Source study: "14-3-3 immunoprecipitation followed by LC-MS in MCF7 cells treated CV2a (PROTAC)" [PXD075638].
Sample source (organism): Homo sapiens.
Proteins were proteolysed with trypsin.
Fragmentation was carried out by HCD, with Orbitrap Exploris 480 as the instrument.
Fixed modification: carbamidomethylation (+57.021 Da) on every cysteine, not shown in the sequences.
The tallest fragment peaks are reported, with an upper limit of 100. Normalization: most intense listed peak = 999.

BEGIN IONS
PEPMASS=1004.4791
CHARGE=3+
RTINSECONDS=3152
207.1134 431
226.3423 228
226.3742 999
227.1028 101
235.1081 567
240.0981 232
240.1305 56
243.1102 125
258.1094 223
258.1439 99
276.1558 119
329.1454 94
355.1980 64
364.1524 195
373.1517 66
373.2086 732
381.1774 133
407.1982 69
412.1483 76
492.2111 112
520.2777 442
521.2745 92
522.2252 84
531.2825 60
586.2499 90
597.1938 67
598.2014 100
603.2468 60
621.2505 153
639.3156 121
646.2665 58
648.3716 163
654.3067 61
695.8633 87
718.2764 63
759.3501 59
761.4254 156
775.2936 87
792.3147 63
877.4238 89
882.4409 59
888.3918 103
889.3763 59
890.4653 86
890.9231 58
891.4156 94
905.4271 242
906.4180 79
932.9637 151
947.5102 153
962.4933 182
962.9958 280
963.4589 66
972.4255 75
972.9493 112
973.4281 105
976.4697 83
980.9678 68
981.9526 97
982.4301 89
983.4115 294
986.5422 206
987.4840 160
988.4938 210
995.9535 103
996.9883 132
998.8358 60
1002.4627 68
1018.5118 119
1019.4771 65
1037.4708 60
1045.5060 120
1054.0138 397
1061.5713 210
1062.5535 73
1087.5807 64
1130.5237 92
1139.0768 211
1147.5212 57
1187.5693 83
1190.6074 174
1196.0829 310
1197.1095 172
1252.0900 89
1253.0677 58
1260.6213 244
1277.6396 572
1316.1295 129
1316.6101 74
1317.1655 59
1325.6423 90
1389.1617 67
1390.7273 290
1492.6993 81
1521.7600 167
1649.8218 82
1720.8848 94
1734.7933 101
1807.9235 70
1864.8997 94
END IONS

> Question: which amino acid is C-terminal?
Lysine, i.e. K.

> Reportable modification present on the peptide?
None.

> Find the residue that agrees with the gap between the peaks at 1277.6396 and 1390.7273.
The residue matching the gap of 113.0877 is leucine or isoleucine (L/I), residue mass 113.0841.

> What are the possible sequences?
{"YAEQENGINQGSAQMLSENGELKFPEK": "99%"}

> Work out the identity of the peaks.
a2 = 207.1134, internal-PE = 227.1028, b2 = 235.1081, internal-EQ-18 = 240.0981, internal-NQ = 243.1102, internal-EQ = 258.1094, y2-18 = 258.1439, y2 = 276.1558, internal-AEQ = 329.1454, y3-18 = 355.1980, b3 = 364.1524, y3 = 373.2086, b4 = 492.2111, y4 = 520.2777, y9^2 = 531.2825, b5-18 = 603.2468, b5 = 621.2505, y11^2 = 639.3156, y5 = 648.3716, y12^2 = 695.8633, b6-17 = 718.2764, b7-17 = 775.2936, b7 = 792.3147, y17^2 = 932.9637, y8 = 947.5102, y18-17^2 = 988.4938, y18^2 = 996.9883, y19-17^2 = 1045.5060, y19^2 = 1054.0138, y9 = 1061.5713, y21^2 = 1139.0768, b10 = 1147.5212, y22-17^2 = 1187.5693, y10 = 1190.6074, y22^2 = 1196.0829, y23-17^2 = 1252.0900, y23^2 = 1260.6213, y11 = 1277.6396, y24-17^2 = 1316.1295, y25^2 = 1389.1617, y12 = 1390.7273, y13 = 1521.7600, y14 = 1649.8218, y15 = 1720.8848, b16 = 1734.7933, y16 = 1807.9235, y17 = 1864.8997

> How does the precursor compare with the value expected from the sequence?
The deviation from the calculated m/z of 1004.4732 is +5.9 ppm.

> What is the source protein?
Ataxin-1 (ATXN1, P54253), residues 723 to 749.

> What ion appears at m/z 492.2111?
The ion observed at m/z 492.2111 is b4. It represents the first 4 residues (YAEQ), charge 1+.